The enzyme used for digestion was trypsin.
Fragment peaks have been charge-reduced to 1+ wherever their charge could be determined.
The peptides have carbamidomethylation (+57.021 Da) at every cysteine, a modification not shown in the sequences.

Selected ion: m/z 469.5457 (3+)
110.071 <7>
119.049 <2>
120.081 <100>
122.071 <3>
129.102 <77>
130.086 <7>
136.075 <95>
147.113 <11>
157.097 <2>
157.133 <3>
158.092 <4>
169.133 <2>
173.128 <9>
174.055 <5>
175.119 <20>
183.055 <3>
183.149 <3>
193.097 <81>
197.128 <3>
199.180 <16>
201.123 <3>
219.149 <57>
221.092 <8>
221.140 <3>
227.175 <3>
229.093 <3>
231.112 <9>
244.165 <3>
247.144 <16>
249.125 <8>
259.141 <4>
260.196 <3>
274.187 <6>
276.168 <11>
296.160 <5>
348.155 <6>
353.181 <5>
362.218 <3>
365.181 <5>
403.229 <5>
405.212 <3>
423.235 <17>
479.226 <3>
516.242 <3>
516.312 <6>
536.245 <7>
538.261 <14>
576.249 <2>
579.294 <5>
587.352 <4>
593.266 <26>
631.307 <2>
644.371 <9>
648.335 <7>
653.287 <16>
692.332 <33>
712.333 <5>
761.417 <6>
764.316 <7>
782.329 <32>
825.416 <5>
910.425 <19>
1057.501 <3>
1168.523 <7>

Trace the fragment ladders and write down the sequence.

With a charge of 3+, the precursor at m/z 469.5457 amounts to 1405.615 Da as a neutral molecule.

The y series is read from the C-terminus and starts from water plus a proton (19.018):
y1 175.119: +156.101 = R
y2 276.168: +101.049 = T
y3 423.235: +147.067 = F
y4 538.261: +115.026 = D
y5 653.287: +115.026 = D
y6 782.329: +129.042 = E
y7 910.425: +128.096 = K
y8 1057.501: +147.076 = F
Delta (MH+ - last y): 349.12 = unidentified residues

These steps get as far as {349.12}FKEDDFTR, leaving the gaps open.

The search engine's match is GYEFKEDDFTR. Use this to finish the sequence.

349.12 Da is GYE, whose residues add up to 349.127.
Total: 1405.615 Da calculated, 1405.615 Da from the precursor.

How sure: very strong
Explained peaks:
120.081  Imm-F
136.075  Imm-Y
158.092  y1-NH3
175.119  y1
193.097  a2
221.092  b2
231.112  int(FT-H2O)
249.125  int(FT)
259.141  y2-NH3
276.168  y2
405.212  int(EFK)
423.235  y3
538.261  y4
653.287  y5
764.316  y6-H2O
782.329  y6
910.425  y7
1057.501  y8
1168.523  y9-H2O